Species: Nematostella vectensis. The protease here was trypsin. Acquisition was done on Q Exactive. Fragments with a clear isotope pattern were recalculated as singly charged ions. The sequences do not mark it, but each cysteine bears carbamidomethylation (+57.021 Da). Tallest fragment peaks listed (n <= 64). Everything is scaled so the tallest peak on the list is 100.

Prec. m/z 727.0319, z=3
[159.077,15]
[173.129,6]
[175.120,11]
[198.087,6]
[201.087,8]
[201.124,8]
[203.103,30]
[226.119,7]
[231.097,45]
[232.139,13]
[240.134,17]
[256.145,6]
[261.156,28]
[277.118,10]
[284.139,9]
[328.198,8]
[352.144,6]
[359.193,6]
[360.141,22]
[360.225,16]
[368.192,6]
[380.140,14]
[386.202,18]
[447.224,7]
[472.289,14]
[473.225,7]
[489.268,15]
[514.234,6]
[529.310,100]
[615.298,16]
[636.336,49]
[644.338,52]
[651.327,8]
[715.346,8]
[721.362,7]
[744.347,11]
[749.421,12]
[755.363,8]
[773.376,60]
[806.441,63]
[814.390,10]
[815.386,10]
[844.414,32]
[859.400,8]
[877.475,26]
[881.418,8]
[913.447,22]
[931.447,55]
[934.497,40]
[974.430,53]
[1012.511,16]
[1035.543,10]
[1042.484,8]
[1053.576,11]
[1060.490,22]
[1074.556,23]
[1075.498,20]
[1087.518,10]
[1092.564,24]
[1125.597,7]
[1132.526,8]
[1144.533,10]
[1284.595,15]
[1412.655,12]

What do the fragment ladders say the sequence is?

Precursor neutral mass is 2178.074 Da (m/z 727.0319, charge state 3+).

The y-ion series, read from the C-terminus, with a start of 19.018 (water plus a proton):
y2 261.156: +242.138 = maybe E + L/I, or K + N; order not shown
y3 360.225: +99.069 = V
y4 489.268: +129.043 = E
y5 636.336: +147.068 = F
y6 749.421: +113.085 = L/I
y7 806.441: +57.020 = G
y8 877.475: +71.034 = A
y9 934.497: +57.022 = G
y10 1035.543: +101.046 = T
y11 1092.564: +57.021 = G
Going from the last y ion to the whole peptide (MH+): 1086.52 = residues left unassigned

b series, read from the N-terminus, beginning at a proton (1.007):
b2 231.097: +230.090 = maybe E + T, or M + V; order not shown
b3 360.141: +129.044 = E
b4 473.225: +113.084 = L/I
b(n) 859.400: +386.175 = residues left unassigned
b(n) 974.430: +115.030 = D
b(n) 1087.518: +113.088 = L/I
b(n) 1144.533: +57.015 = G

What the steps support is [gap 230.090]EL[gap 386.175]DLGTGAGLFEV[gap 242.138]; they leave the rest open. L stands for leucine or isoleucine, which have the same mass.

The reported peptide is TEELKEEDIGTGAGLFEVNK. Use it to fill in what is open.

230.090 Da is TE, whose residues add up to 230.090.
386.175 Da is KEE, whose residues add up to 386.180.
242.138 Da is NK, whose residues add up to 242.138.
The peptide's calculated mass is 2178.069 Da.

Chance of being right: 99%
What each peak is:
- y7, 806.44
- b8, 974.43
- y5, 636.34
- b2, 231.10
- y9, 934.50
- a2, 203.10
- y2, 261.16
- y8, 877.48
- y11, 1092.56
- y11-H2O, 1074.56
- b3, 360.14
- y3, 360.23
- y4, 489.27
- b12-H2O, 1284.60
- internal-GT, 159.08
- b14-H2O, 1412.66
- y6, 749.42
- b9, 1087.52
- internal-FE, 277.12
- y10, 1035.54
- b10, 1144.53
- b7, 859.40
- b4, 473.23
- parent-NH3^3+, 721.36
- internal-GLFE, 447.22